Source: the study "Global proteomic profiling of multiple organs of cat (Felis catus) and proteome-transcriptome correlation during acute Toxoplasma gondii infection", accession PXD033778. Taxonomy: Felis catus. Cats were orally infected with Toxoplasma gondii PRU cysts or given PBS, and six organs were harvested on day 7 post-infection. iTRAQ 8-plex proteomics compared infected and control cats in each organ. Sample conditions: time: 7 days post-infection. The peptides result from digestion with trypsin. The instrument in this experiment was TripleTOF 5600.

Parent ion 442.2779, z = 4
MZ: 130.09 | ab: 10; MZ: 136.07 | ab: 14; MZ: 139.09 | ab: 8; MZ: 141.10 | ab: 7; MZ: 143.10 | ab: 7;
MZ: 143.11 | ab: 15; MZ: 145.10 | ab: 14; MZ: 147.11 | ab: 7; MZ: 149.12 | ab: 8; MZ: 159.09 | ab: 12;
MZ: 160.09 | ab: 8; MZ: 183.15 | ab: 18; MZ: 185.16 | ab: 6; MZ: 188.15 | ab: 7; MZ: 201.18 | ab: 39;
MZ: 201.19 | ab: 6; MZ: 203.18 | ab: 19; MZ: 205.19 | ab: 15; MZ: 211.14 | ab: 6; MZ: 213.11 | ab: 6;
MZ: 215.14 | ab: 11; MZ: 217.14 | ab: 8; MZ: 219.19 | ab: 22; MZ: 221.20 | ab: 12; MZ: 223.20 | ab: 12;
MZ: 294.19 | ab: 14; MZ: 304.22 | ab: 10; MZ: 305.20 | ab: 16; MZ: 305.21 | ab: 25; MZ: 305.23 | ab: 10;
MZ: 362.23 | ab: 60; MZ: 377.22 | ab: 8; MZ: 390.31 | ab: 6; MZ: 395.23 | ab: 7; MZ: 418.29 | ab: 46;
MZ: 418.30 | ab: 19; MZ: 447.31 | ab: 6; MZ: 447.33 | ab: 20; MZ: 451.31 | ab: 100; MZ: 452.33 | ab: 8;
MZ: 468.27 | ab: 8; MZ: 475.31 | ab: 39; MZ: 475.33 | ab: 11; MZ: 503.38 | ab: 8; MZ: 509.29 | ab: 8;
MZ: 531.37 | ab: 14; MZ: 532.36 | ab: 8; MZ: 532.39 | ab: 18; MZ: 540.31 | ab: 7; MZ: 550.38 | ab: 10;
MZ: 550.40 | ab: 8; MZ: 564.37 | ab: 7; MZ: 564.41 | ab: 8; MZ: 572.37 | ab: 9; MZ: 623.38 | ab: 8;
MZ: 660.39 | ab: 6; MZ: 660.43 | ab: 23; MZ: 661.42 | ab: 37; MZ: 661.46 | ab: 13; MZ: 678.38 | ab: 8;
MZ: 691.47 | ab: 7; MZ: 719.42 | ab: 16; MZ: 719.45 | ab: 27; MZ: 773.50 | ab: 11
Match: (+304.21)-GLPFPLTTAIK(+304.21)
Confidence in the match: 98%
Mods: an iTRAQ 8-plex tag on the N-terminus and an iTRAQ 8-plex tag on K11
Formula: C70[13C]14H140N18[15N]2O20
Precursor error: -7.8 ppm
Intensity explained: 25%
Bonds covered: 5 of 10
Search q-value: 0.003
Source protein: Chitinase-3-like protein 1 (CHI3L1, A0ABI7XJW8)
Organism: Felis catus
Observed mass: 1765.082 Da
Assigned peaks:
* 362.23 = b1
* 447.31 = a2
* 451.31 = y1
* 475.31 = b2
* 572.37 = b3
* 719.45 = b4